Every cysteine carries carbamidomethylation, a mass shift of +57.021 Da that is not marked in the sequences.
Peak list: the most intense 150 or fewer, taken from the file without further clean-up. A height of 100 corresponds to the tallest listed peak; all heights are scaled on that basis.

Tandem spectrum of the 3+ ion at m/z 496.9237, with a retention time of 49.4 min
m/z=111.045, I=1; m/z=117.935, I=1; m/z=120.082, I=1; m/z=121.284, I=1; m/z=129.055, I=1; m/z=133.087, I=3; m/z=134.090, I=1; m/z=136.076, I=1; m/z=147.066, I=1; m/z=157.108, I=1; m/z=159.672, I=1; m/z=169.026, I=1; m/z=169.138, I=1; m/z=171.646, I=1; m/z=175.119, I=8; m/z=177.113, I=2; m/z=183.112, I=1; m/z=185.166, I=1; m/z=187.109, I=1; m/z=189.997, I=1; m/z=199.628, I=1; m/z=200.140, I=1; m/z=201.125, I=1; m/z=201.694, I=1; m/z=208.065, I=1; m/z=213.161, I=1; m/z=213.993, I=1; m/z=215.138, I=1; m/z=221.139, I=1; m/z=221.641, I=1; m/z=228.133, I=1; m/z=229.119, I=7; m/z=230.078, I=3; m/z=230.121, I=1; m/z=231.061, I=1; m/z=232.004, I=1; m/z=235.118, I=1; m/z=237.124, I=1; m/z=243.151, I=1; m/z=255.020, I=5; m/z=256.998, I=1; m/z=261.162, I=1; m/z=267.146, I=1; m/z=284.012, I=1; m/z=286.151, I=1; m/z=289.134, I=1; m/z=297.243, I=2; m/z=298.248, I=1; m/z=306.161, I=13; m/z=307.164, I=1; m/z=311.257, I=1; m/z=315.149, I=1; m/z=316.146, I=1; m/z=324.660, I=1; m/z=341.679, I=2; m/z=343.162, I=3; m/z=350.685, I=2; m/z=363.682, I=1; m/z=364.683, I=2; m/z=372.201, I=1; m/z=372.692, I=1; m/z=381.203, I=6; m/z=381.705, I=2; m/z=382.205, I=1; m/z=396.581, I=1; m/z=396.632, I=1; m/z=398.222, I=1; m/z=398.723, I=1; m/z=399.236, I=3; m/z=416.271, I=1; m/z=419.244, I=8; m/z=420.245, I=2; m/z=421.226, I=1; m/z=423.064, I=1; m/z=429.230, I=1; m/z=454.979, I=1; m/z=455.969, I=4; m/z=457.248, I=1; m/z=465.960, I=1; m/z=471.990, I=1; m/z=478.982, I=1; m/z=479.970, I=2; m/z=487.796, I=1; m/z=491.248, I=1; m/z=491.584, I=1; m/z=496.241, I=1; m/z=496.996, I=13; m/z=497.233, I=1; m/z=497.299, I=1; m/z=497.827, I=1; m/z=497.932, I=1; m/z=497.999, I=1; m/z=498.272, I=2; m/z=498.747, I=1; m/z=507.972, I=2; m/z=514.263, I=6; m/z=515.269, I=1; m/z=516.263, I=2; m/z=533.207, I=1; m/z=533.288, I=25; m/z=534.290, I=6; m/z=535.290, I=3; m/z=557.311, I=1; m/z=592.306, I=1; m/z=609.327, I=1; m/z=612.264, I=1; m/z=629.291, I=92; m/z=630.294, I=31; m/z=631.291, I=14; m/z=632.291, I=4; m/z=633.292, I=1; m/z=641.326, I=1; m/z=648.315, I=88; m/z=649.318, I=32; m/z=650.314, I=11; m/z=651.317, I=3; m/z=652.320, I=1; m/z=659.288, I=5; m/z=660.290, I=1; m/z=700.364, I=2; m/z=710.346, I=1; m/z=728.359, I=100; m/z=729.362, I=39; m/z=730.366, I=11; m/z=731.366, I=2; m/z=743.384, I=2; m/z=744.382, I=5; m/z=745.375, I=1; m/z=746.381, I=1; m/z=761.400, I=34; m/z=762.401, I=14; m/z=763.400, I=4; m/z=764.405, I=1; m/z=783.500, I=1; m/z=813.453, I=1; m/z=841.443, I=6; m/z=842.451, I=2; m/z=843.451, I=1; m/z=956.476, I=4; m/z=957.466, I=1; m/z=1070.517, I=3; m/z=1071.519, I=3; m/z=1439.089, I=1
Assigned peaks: y1 (175.119) | y2 (306.161) | y3 (419.244) | y4 (533.288) | y4^2+ (267.146) | y5 (648.315) | y5^2+ (324.660) | y6 (761.400) | y6^2+ (381.203) | b2 (286.151) | b3 (399.236) | b4 (514.263) | b5 (629.291) | b5^2+ (315.149) | b6 (728.359) | b6^2+ (364.683) | b7 (841.443) | b7^2+ (421.226) | b8 (956.476) | b9 (1070.517) | b10^2+ (592.306) | y1-H2O (157.108) | y2-NH3 (289.134) | y4-NH3 (516.263) | y5-NH3^2+ (316.146) | y6-H2O (743.384) | y6-H2O^2+ (372.201) | y6-NH3^2+ (372.692) | b5-NH3 (612.264) | b6-H2O (710.346) | a6 (700.364) | a7 (813.453) | precursor-NH3^3+ (491.248) | int(VI-CO) (185.166) | int(NI-CO) (200.140) | int(LD-CO) (201.125) | int(VI) (213.161) | int(NI) (228.133) | int(LD) (229.119) | int(DN) (230.078) | int(DD) (231.061) | int(IDN) (343.162) | int(LD) isotope (230.121) | y2 isotope (307.164) | y6^2+ isotope (381.705) | y6^2+ 2nd isotope (382.205) | y3 isotope (420.245) | precursor-NH3^3+ isotope (491.584) | b4 isotope (515.269) | y4 isotope (534.290) | y4 2nd isotope (535.290) | b5 isotope (630.294) | y5 isotope (649.318) | b6 isotope (729.362) | b6 2nd isotope (730.366) | b6 3rd isotope (731.366) | y6 isotope (762.401) | y6 2nd isotope (763.400) | y6 3rd isotope (764.405) | b7 isotope (842.451) | b7 2nd isotope (843.451) | b9 isotope (1071.519)
Candidate sequences:
1. RELDDVIDNIMR (99%)
PTMs: none; Chemical formula: C61H105N19O22S; Monoisotopic mass: 1487.7402 Da; Backbone bonds with an ion: 10 of 11; From protein: Transcription factor EB (TFEB, P19484); Residues: 155-166; Observed mass: 1487.749 Da; Order taken from the database: R1-E2

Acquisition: The origin of the sample is Homo sapiens. Frag. method: HCD.